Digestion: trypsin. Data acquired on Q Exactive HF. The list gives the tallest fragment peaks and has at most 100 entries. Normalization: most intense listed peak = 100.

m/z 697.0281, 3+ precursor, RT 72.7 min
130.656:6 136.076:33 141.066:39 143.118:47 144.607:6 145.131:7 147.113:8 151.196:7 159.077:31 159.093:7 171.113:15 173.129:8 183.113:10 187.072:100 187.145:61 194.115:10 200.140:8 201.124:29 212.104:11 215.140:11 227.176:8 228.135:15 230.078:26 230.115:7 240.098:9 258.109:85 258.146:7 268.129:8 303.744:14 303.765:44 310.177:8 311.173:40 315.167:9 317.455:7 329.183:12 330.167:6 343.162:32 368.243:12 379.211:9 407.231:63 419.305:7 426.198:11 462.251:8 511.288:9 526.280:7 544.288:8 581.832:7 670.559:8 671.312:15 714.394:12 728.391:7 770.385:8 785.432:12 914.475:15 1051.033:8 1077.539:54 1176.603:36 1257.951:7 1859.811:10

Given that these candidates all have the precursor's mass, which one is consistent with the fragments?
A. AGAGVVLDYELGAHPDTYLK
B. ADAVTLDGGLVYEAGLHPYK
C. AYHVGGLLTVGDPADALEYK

B (ADAVTLDGGLVYEAGLHPYK). Matched b and y ion counts: 1 for A, 11 for B and 2 for C.

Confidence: firm, 99%
Annotation:
- Imm-Y, 136.076
- internal AV-CO, 143.118
- y1, 147.113
- a2, 159.077
- internal AV, 171.113
- internal VT-CO, 173.129
- internal VT-H2O, 183.113
- b2, 187.072
- internal TL-CO, 187.145
- internal VT, 201.124
- internal TL, 215.140
- internal GGL, 228.135
- internal DGG, 230.078
- a3, 230.115
- b3-H2O, 240.098
- b3, 258.109
- y2, 310.177
- internal TLD, 330.167
- internal LDGG, 343.162
- internal AGLH, 379.211
- y3, 407.231
- y4-H2O, 526.280
- y4, 544.288
- y6, 714.394
- y7, 785.432
- y8, 914.475
- y9, 1077.539
- y10, 1176.603